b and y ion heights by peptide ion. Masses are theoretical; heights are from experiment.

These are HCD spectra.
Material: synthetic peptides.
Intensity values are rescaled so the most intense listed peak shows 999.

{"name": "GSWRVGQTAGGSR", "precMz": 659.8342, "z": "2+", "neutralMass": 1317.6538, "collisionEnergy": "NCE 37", "peaks": {"145.061": [48, "b2"], "175.119": [384, "y1"], "262.151": [15, "y2"], "319.172": [19, "y3"], "331.140": [23, "b3"], "376.194": [140, "y4"], "447.231": [151, "y5"], "487.241": [303, "b4"], "494.768": [96, "y10^2"], "548.279": [205, "y6"], "586.310": [79, "b5"], "587.807": [114, "y11^2"], "643.331": [90, "b6"], "676.337": [121, "y7"], "733.359": [999, "y8"], "771.390": [175, "b7"], "832.427": [818, "y9"], "872.437": [136, "b8"], "943.474": [183, "b9"], "1000.496": [139, "b10"], "1057.517": [113, "b11"], "1144.549": [114, "b12"]}}

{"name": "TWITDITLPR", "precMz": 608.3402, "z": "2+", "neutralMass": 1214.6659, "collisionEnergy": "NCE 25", "peaks": {"175.119": [10, "y1"], "272.172": [131, "y2"], "288.134": [945, "b2"], "385.256": [60, "y3"], "401.218": [143, "b3"], "408.235": [3, "y7^2"], "464.777": [21, "y8^2"], "486.303": [150, "y4"], "502.266": [50, "b4"], "557.816": [35, "y9^2"], "599.388": [79, "y5"], "617.293": [35, "b5"], "714.414": [193, "y6"], "730.377": [19, "b6"], "815.462": [786, "y7"], "831.425": [15, "b7"], "928.546": [999, "y8"], "944.509": [8, "b8"], "1114.625": [3, "y9"]}}

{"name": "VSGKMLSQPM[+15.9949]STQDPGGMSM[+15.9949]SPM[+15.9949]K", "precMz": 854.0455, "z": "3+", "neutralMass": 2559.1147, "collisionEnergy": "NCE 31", "peaks": {"147.113": [57, "y1"], "187.108": [81, "b2"], "294.148": [47, "y2"], "372.224": [126, "b4"], "391.201": [442, "y3"], "416.223": [34, "b8^2"], "464.750": [60, "b9^2"], "478.233": [202, "y4"], "503.265": [178, "b5"], "527.722": [928, "y10^2"], "538.267": [74, "b10^2"], "585.235": [55, "y11^2"], "616.349": [431, "b6"], "625.268": [33, "y5"], "632.307": [29, "b12^2"], "703.381": [185, "b7"], "712.300": [156, "y6"], "753.850": [46, "b14^2"], "831.439": [886, "b8"], "843.341": [56, "y7"], "865.349": [194, "y16^2"], "900.362": [95, "y8"], "957.384": [205, "y9"], "1054.437": [999, "y10"], "1075.527": [88, "b10"], "1162.559": [29, "b11"], "1169.464": [214, "y11"], "1263.607": [31, "b12"], "1297.522": [47, "y12"], "1398.570": [36, "y13"], "1485.602": [41, "y14"], "1506.693": [98, "b14"]}}

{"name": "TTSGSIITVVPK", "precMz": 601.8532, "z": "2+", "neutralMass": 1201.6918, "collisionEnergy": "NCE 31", "peaks": {"147.113": [82, "y1"], "203.103": [528, "b2"], "244.166": [999, "y2"], "290.135": [9, "b3"], "328.721": [6, "y6^2"], "343.234": [257, "y3"], "347.156": [9, "b4"], "434.188": [23, "b5"], "442.302": [66, "y4"], "543.350": [270, "y5"], "547.272": [22, "b6"], "551.329": [7, "y11^2"], "656.434": [426, "y6"], "660.356": [21, "b7"], "769.518": [168, "y7"], "856.550": [144, "y8"], "860.472": [14, "b9"], "913.572": [324, "y9"], "1000.604": [867, "y10"], "1101.651": [28, "y11"]}}

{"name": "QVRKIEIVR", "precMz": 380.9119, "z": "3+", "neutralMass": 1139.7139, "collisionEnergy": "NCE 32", "peaks": {"175.119": [643, "y1"], "194.139": [15, "y3^2"], "228.134": [17, "b2"], "274.187": [448, "y2"], "379.250": [23, "y6^2"], "384.235": [241, "b3"], "387.271": [773, "y3"], "457.301": [144, "y7^2"], "506.835": [339, "y8^2"], "512.330": [218, "b4"], "516.314": [999, "y4"], "625.414": [20, "b5"], "629.398": [162, "y5"], "757.493": [61, "y6"]}}